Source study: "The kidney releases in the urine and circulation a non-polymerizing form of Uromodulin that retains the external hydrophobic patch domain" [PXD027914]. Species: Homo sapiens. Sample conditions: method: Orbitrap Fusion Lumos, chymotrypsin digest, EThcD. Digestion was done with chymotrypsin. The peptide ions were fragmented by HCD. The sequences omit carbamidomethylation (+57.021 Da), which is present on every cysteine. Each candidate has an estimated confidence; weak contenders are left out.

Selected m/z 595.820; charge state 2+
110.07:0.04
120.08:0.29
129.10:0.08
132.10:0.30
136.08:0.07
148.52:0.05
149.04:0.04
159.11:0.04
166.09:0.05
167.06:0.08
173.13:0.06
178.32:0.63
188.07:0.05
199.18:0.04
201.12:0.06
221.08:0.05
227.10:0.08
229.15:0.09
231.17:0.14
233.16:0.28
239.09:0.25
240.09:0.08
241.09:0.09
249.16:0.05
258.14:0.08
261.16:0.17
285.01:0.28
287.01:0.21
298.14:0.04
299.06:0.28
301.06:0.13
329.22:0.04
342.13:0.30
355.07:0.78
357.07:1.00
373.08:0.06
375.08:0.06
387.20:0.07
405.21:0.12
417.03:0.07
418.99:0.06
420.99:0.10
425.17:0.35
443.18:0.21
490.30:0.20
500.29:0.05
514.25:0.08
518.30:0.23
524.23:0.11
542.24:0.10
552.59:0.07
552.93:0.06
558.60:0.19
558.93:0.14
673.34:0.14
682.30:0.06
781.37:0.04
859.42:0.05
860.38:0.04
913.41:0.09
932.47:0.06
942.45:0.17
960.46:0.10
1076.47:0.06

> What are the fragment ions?
| m/z | ion |
|---|---|
| 120.08 | Imm-F |
| 132.10 | y1 |
| 231.17 | y2 |
| 233.16 | a2 |
| 258.14 | int. LSG |
| 261.16 | b2 |
| 342.13 | int. PED |
| 387.20 | b4-18 |
| 405.21 | b4 |
| 443.18 | int. PEDT |
| 490.30 | a5 |
| 500.29 | b5-18 |
| 518.30 | b5 |
| 542.24 | int. PEDTV |
| 673.34 | y6 |
| 859.42 | b8 |
| 932.47 | a9 |
| 942.45 | b9-18 |
| 960.46 | b9 |

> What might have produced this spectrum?
#1 FLSGLPEDTVL | 0.99

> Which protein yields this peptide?
Alpha-2-antiplasmin (SERPINF2, P08697), residues 219 to 229.

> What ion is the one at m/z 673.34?
Peak at m/z 673.34, assigned y6: the last 6 residues (PEDTVL), charge 1+.

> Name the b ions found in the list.
b2, b4, b5, b8 and b9.